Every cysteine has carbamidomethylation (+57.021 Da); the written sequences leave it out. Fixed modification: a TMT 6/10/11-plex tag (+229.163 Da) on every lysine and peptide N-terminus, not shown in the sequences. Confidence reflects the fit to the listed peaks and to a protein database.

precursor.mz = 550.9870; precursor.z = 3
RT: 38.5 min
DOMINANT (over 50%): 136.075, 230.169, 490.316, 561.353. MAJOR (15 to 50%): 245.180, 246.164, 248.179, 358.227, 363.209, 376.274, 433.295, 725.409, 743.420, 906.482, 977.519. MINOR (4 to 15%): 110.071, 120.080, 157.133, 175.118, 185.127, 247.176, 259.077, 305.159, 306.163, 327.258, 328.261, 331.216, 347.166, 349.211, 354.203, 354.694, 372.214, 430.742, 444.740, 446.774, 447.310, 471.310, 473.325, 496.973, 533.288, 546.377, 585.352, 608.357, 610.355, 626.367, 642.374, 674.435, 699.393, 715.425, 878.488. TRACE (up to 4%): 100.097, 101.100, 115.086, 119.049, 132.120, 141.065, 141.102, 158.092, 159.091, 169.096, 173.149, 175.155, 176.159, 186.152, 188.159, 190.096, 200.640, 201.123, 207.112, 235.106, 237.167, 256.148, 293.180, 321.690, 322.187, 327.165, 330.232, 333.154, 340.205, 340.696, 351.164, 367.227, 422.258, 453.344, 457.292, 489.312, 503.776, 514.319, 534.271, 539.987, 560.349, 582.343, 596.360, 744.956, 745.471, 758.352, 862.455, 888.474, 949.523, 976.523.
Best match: QLNGTYAIAGGK
Confidence: high, 99%
Matched intensity: 59% | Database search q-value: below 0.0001 | Protein match: Tyrosine-protein kinase ZAP-70 (Zap70, P43404) | Measured neutral mass: 1649.939 Da | Stretches of unproven order: none
Labelled peaks:
- y1, 376.274
- y2, 433.295
- y3, 490.316
- y4, 561.353
- y5, 674.435
- y6, 745.471
- b1, 358.227
- b2, 471.310
- b3, 585.352
- b4, 642.374
- b5, 743.420
- b6, 906.482
- b7, 977.519
- b5-H2O, 725.409
- b6-H2O, 888.474
- a1, 330.232
- a5, 715.425
- a6, 878.488
- a7, 949.523
- int. AI-CO, 157.133
- int. AI, 185.127
- int. YA-CO, 207.112
- int. YA, 235.106
- imm. Y, 136.075
- tag ion, 230.169

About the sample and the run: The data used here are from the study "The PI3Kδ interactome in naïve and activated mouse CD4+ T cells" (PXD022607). The sample derives from Mus musculus. Sample conditions: material: CD4+ T cell blasts; extract: streptavidin affinity purification; mixed: p110δ-AviTag vs control pull-down, unstimulated vs TCR-stimulated. Proteins were cut into peptides with trypsin. The peptide ions were fragmented by HCD; the mass spectrometer was Q Exactive Plus.